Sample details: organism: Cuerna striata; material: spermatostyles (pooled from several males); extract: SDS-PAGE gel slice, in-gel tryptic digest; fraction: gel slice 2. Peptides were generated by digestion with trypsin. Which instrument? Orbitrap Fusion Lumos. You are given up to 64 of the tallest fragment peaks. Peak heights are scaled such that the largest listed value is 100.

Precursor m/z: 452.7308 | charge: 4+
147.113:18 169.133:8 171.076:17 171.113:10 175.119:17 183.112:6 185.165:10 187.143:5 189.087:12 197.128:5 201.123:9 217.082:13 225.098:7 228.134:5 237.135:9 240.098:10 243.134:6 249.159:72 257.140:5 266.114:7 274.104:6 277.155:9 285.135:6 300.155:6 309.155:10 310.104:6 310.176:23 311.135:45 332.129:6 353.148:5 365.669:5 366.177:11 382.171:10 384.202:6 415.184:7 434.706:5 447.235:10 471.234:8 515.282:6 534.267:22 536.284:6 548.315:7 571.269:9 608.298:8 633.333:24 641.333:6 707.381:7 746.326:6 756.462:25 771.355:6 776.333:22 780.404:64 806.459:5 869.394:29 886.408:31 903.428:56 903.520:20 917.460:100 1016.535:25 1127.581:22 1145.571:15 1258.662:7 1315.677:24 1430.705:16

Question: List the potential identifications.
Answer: YITDGLEVHFVSHYK (confident)

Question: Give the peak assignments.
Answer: y1 147.113 | int GL 171.113 | int TD-28 189.087 | int TD 217.082 | int SH 225.098 | int VH 237.135 | int LE 243.134 | a2 249.159 | int HF-28 257.140 | int TDG 274.104 | b2 277.155 | int HF 285.135 | int GLE 300.155 | y2 310.176 | int EVH 366.177 | int VHF 384.202 | int DGLE 415.184 | y3 447.235 | int HFVS 471.234 | y4 534.267 | y5 633.333 | y6 780.404 | y7 917.460 | y8 1016.535 | y9 1145.571 | y10 1258.662 | y11 1315.677 | y12 1430.705

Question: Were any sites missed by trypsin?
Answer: Zero.

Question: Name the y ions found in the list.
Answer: y1, y2, y3, y4, y5, y6, y7, y8, y9, y10, y11 and y12.

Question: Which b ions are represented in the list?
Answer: b2.

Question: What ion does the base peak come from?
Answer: m/z 917.460 represents y7, namely the last 7 residues (HFVSHYK), charge 1+.